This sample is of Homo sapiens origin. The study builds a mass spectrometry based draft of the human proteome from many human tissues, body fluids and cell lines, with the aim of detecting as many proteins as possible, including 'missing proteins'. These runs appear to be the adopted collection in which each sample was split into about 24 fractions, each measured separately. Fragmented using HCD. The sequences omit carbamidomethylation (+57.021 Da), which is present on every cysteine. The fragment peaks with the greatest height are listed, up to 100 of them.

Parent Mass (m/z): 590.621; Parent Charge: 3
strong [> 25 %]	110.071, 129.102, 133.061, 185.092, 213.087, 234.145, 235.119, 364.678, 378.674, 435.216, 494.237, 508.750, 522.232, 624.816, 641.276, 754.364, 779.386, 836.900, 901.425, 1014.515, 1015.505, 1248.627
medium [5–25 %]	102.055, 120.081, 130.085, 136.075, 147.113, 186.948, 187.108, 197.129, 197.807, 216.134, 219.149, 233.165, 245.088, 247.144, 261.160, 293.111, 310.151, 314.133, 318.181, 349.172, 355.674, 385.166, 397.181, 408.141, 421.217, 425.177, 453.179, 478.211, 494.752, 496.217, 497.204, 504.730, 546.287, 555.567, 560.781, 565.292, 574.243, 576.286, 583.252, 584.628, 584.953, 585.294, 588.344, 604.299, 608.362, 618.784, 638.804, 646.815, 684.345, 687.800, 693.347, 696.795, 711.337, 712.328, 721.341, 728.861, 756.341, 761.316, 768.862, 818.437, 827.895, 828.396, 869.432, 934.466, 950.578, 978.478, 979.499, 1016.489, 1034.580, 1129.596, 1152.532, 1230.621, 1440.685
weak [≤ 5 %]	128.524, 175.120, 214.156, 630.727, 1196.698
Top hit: PDTAHPHLFLYEDSK
Estimated confidence: 99%
Chemical formula: C81H116N20O25; Calculated mass: 1768.8420 Da; Explained intensity: 72%; Protein: Butyrophilin subfamily 1 member A1 (BTN1A1, Q13410); Position in protein: 309-323; Neutral mass: 1768.841 Da; Order taken from the database: none
What each peak is:
- 102.055: imm(E)
- 110.071: imm(H)
- 120.081: imm(F)
- 129.102: y(1)-H2O+
- 130.085: y(1)-NH3+
- 136.075: imm(Y)
- 147.113: y(1)+
- 185.092: a(2)+
- 213.087: b(2)+
- 216.134: y(2)-H2O+
- 233.165: int(LF-CO)
- 234.145: y(2)+
- 235.119: int(HP)
- 261.160: int(LF)
- 293.111: int(YE)
- 310.151: b(6)++
- 314.133: b(3)+
- 349.172: y(3)+
- 378.674: b(7)++
- 385.166: b(4)+
- 408.141: int(YED)
- 425.177: int(DTAH)
- 435.216: b(8)++
- 478.211: y(4)+
- 494.237: a(5)+
- 508.750: b(9)++
- 522.232: b(5)+
- 565.292: b(10)++
- 576.286: y(9)++
- 584.628: p-H2O+++
- 584.953: p-NH3+++
- 624.816: y(10)++
- 641.276: y(5)+
- 646.815: b(11)++
- 684.345: y(11)-H2O++
- 693.347: y(11)++
- 711.337: b(12)++
- 728.861: y(12)++
- 754.364: y(6)+
- 756.341: b(7)+
- 768.862: b(13)++
- 779.386: y(13)++
- 827.895: y(14)-H2O++
- 828.396: y(14)-NH3++
- 836.900: y(14)++
- 869.432: b(8)+
- 901.425: y(7)+
- 1014.515: y(8)+
- 1016.489: b(9)+
- 1129.596: b(10)+
- 1230.621: y(10)-H2O+
- 1248.627: y(10)+